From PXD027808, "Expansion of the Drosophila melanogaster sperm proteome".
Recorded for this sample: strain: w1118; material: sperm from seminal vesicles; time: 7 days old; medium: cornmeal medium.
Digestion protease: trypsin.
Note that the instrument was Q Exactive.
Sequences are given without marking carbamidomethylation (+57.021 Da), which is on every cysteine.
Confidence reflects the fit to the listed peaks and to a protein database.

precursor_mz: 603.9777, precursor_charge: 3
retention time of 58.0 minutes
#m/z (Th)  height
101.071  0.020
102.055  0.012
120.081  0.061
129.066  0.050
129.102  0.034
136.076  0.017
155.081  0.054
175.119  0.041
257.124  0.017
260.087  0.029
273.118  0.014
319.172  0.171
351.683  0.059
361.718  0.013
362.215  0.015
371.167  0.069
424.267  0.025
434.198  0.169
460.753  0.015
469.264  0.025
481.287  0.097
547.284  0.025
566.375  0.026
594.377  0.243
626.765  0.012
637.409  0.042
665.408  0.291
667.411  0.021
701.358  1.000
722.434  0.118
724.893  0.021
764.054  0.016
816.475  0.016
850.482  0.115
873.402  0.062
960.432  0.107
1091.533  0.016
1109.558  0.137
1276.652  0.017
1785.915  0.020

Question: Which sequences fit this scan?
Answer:
1) RGPIGLAGQSGDPGLN[Deamidated]GSR (confidence 0.99)

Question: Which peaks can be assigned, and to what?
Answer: 101.071 -> Imm-Q, 129.066 -> int(AG), 155.081 -> int(GP), 175.119 -> y1, 257.124 -> int(AGQ), 260.087 -> int(SGD), 273.118 -> int(GQS), 319.172 -> y3, 361.718 -> b8++, 424.267 -> b4, 434.198 -> y4, 460.753 -> b10-NH3++, 469.264 -> b10++, 481.287 -> b5, 547.284 -> y5, 566.375 -> a6, 594.377 -> b6, 637.409 -> a7, 665.408 -> b7, 701.358 -> y7, 722.434 -> b8, 850.482 -> b9, 873.402 -> y9, 960.432 -> y10, 1109.558 -> b12